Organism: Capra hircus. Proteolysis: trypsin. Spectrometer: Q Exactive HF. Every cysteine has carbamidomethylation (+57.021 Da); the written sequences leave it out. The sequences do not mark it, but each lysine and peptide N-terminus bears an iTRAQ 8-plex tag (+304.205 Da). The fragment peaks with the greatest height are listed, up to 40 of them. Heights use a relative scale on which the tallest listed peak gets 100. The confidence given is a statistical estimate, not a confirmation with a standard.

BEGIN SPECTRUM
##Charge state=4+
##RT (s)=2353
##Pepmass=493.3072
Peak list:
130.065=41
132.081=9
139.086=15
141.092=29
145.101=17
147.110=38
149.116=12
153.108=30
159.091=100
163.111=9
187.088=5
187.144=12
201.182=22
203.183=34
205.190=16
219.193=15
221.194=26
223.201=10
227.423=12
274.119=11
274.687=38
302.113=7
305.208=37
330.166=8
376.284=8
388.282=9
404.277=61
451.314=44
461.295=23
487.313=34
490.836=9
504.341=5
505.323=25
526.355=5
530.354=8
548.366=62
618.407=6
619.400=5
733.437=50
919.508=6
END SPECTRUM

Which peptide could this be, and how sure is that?
VTLDWAKPK
Assignment confidence: very high
Alternatives: n/a

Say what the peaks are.
451.314 (y_1); 548.366 (y_2); 274.687 (y_2++); 490.836 (y_3++); 526.355 (y_4++); 619.400 (y_5++); 404.277 (b_1); 505.323 (b_2); 618.407 (b_3); 733.437 (b_4); 919.508 (b_5); 530.354 (y_2-H2O); 487.313 (b_2-H2O); 376.284 (a_1); 302.113 (DW internal); 504.341 (AK internal); 159.091 (immonium W); 305.208 (intact tag)

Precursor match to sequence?
Using the theoretical m/z of 493.3105, one obtains an error of -6.7 ppm.

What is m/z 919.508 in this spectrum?
The annotation at m/z 919.508 is b_5, which stands for the first 5 residues (VTLDW), charge 1+.

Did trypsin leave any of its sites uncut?
No site was missed.

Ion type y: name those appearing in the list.
y1, y2, y3, y4 and y5.